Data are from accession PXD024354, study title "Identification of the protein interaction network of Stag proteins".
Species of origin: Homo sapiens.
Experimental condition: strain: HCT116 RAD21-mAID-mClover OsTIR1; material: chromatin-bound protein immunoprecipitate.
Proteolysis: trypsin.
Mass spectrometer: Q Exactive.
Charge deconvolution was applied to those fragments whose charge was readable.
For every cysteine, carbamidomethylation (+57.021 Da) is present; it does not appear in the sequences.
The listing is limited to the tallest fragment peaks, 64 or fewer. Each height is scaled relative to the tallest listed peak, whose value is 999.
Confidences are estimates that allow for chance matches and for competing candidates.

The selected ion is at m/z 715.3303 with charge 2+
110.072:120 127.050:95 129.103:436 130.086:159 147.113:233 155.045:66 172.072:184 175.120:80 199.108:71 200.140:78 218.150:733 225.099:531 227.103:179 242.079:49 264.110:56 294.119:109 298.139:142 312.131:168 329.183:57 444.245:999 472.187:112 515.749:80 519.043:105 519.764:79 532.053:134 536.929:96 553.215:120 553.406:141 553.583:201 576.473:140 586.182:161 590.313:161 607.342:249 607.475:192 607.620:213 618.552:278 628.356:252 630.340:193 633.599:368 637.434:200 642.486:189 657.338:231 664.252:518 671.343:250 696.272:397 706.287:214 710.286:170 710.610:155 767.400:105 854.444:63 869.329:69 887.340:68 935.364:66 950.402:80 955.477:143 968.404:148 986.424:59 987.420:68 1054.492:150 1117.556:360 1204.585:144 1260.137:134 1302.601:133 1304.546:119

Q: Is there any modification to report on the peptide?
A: No modification to report.

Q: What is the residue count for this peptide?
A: 14 residues long.

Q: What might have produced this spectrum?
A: GNSSETSHSVPEAK (99%)

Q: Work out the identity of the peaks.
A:
m/z 444.245: y4
m/z 218.150: y2
m/z 129.103: y1-18
m/z 147.113: y1
m/z 630.340: y6
m/z 172.072: b2
m/z 312.131: internal SHS
m/z 130.086: y1-17
m/z 968.404: b10-18
m/z 955.477: y9
m/z 298.139: internal PEA
m/z 110.072: imm(H)
m/z 294.119: internal SHS-18
m/z 767.400: y7
m/z 200.140: y2-18
m/z 869.329: b9-18
m/z 987.420: b10+i
m/z 887.340: b9
m/z 155.045: b2-17
m/z 854.444: y8
m/z 986.424: b10
m/z 329.183: y3-18
m/z 242.079: b3-17